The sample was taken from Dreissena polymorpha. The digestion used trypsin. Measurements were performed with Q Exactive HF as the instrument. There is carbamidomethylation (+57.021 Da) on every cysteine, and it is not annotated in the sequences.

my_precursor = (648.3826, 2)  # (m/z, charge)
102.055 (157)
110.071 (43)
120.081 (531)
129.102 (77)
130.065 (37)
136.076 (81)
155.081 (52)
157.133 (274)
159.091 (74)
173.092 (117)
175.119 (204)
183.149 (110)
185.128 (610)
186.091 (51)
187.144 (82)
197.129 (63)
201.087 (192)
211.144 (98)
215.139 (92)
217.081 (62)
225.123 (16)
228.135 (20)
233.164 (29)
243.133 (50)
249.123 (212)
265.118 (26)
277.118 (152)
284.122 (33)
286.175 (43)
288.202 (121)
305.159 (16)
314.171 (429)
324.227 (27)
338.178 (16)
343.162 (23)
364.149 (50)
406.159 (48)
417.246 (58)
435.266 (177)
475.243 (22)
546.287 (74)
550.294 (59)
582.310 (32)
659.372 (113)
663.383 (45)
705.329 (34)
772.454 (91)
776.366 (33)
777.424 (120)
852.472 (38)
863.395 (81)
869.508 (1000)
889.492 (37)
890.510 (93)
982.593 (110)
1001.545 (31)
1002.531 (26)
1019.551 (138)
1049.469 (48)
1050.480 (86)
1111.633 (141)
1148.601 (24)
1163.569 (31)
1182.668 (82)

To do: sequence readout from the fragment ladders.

The precursor ion (m/z 648.3826, charge 2+) has a neutral mass of 1294.751 Da.

The y series goes from the C-terminus, and its starting value is water plus a proton (19.018):
y1 175.119: +156.101 = R
y2 288.202: +113.083 = L/I
y3 417.246: +129.044 = E
y4 546.287: +129.041 = E
y5 659.372: +113.085 = L/I
y6 772.454: +113.082 = L/I
y7 869.508: +97.054 = P
y8 982.593: +113.085 = L/I
y9 1111.633: +129.040 = E
y10 1182.668: +71.035 = A
Subtract the last y ion from the whole peptide (MH+): 113.09 = L/I

b-ion ladder, read starting at the N-terminus, from a single proton (1.007):
b2 185.128: +184.121 = a gap (could be A + L/I, in either order)
b3 314.171: +129.043 = E

So the match is IAELPLIEELR, and its mass works out to 1294.750 Da. Caveat: nothing in these steps tells L from I.

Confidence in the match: 0.99
Peak annotations:
ion	m/z
imm(E)	102.055
a2	157.133
int. AE-CO	173.092
y1	175.119
int. LP-CO	183.149
b2	185.128
int. AE	201.087
int. LP	211.144
int. EL-CO	215.139
int. EL-H2O	225.123
int. EL	243.133
a3	286.175
y2	288.202
b3	314.171
int. LPL	324.227
y3	417.246
y4	546.287
int. PLIEE	582.310
y5	659.372
y6	772.454
y7	869.508
y8	982.593
y9	1111.633
y10	1182.668